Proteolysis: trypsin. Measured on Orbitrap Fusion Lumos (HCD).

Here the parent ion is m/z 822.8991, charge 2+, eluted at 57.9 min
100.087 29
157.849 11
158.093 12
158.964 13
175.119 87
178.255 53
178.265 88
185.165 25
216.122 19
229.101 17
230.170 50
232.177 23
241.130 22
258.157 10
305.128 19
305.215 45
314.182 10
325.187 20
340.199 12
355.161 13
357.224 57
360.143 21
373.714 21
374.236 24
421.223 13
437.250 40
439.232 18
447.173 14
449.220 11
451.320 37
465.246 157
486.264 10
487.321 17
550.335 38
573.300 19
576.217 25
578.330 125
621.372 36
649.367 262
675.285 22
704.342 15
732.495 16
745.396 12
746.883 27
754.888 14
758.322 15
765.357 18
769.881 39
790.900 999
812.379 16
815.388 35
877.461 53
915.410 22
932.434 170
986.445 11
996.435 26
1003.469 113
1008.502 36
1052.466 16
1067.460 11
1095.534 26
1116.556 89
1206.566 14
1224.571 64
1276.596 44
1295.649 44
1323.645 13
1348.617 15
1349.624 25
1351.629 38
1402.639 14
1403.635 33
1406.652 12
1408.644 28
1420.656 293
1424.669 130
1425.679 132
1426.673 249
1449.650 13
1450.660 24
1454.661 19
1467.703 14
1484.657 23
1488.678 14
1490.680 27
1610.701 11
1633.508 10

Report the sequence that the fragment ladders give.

The precursor at m/z 822.8991 with charge 2+ has a neutral mass of 1643.784 Da.

y ions read from the C-terminal end; the starting point is water plus a proton (19.018):
y1 175.119: +156.101 = R
y3 421.223: +246.104 = a gap consistent with M(+15.99) + V
y 996.435: +575.212 = a gap (residues unknown)
y 1067.460: +71.025 = A
From: last y ion; to: whole peptide (MH+); difference: 577.33 = a gap consistent with C(+57.02) + L/I, or S + W, after taking off the terminal +304.21

Stepping through the b ions from the N-terminus, beginning from a proton (1.007):
b1 465.246: +464.239 = C(+57.02) with the terminal +304.21
b2 578.330: +113.084 = L/I
b3 649.367: +71.037 = A
b5 877.461: +228.094 = a gap consistent with D + L/I, or E + V, or M + P, or N + N
b6 1008.502: +131.041 = M
b7 1095.534: +87.032 = S
b8 1224.571: +129.037 = E
b9 1323.645: +99.074 = V
From the last b ion to the whole peptide (MH+ - H2O): 303.14 = a gap consistent with M(+15.99) + R

b 1323.645 plus y 175.119 differs from the neutral mass plus two protons by 147.03 = M(+15.99)

From these steps alone: (tmtpro)-C(cam)LA<228.094>MSEVM(ox)R. I and L are not distinguished.

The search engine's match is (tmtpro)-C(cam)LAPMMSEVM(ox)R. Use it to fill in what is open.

The gap of 228.094 is PM, calculated 228.093.
Its calculated mass is 1643.783 Da, and the precursor gives 1643.784.

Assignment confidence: 0.99
Peak annotations:
790.900,parent-CH4SO++
649.367,b3
932.434,y8-CH4SO
465.246,b1
578.330,b2
1003.469,y9-CH4SO
1116.556,y10-CH4SO
175.119,y1
1224.571,b8
357.224,y3-CH4SO
877.461,b5
305.215,intact tag
1295.649,a9
437.250,a1
550.335,a2
1008.502,b6
621.372,a3
996.435,y8
1095.534,b7
576.217,internal-PMMSE
675.285,internal-PMMSEV
360.143,internal-PMM
573.300,y5-CH4SO
305.128,y2-NH3
704.342,y6-CH4SO
1206.566,b8-H2O
447.173,internal-PMMS
421.223,y3
1323.645,b9
158.093,y1-NH3
1067.460,y9
486.264,y4-CH4SO
258.157,y2-CH4SO